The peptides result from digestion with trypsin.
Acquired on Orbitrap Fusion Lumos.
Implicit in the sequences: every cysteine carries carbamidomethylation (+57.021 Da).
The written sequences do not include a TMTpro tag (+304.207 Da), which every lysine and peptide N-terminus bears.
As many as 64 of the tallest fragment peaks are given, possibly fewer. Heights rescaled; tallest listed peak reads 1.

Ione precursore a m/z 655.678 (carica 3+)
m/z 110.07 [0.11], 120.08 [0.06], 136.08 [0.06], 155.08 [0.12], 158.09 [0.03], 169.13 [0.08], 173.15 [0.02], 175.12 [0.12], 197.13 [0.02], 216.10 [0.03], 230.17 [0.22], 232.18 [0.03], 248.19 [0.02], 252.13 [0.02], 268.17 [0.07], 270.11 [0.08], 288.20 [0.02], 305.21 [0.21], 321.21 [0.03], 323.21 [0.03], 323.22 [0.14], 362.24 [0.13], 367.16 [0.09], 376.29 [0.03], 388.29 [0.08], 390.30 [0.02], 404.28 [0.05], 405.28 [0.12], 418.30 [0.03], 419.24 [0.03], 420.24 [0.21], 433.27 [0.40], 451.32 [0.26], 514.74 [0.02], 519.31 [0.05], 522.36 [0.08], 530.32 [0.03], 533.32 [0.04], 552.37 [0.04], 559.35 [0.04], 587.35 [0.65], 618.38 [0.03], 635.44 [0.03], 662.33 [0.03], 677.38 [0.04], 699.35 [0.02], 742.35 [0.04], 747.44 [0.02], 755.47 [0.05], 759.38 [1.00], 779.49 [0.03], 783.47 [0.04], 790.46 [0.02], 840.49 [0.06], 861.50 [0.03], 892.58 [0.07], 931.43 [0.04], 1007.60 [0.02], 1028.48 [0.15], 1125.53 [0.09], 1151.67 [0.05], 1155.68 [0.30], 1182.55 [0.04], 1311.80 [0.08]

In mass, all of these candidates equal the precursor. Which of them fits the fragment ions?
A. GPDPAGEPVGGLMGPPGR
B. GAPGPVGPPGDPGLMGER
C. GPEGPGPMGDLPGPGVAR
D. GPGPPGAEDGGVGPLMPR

The answer is B. Ion types: b and y; matched: 2 for A, 14 for B, 2 for C and 2 for D.

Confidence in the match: 0.99
Matched peaks:
759.38	y7
587.35	b4
433.27	b2
305.21	intact tag
1028.48	y10
362.24	b1
175.12	y1
405.28	a2
155.08	internal PG
1125.53	y11
367.16	internal PPGD
270.11	internal PGD
169.13	internal PV-CO
268.17	internal PGL
840.49	b7
755.47	a6
931.43	y9
1182.55	y12
742.35	y7-NH3
559.35	a4
783.47	b6
662.33	y6
158.09	y1-NH3
530.32	b3
252.13	internal PGP
514.74	y10(2+)
197.13	internal PV